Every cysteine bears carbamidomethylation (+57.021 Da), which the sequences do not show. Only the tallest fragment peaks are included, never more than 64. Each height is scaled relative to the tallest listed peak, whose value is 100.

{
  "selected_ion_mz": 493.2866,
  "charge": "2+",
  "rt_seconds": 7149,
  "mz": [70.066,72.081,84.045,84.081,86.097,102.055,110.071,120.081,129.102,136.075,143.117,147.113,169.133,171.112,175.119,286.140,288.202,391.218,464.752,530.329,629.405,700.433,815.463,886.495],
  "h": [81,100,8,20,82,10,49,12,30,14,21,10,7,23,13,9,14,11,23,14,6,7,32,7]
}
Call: VADAVLELR
How sure: confident, 99%
Modifications: none; Formula: C43H76N12O14; Monoisotopic mass: 984.5604 Da; Precursor mass error: -1.8 ppm; Bond coverage: 6 of 8; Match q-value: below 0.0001; Source protein: Uncharacterized protein (PP_2109, Q88L26); Protein positions: 19-27; Organism: Pseudomonas putida
Peak labels:
m/z 72.081: V immonium
m/z 84.045: E-H2O immonium
m/z 86.097: L/I immonium
m/z 102.055: E immonium
m/z 143.117: a2
m/z 171.112: b2
m/z 175.119: y1
m/z 286.140: b3
m/z 288.202: y2
m/z 530.329: y4
m/z 700.433: y6
m/z 815.463: y7
m/z 886.495: y8

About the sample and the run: Sample: Pseudomonas putida KT2440. Sample conditions: strain: PaW85 (KT2440 isogenic); material: whole cells; genotype: rluA deletion; medium: M9 glucose + casamino acids; time: mid-log phase. The protein sample was treated with trypsin for digestion. The measurements were made on LTQ Orbitrap XL.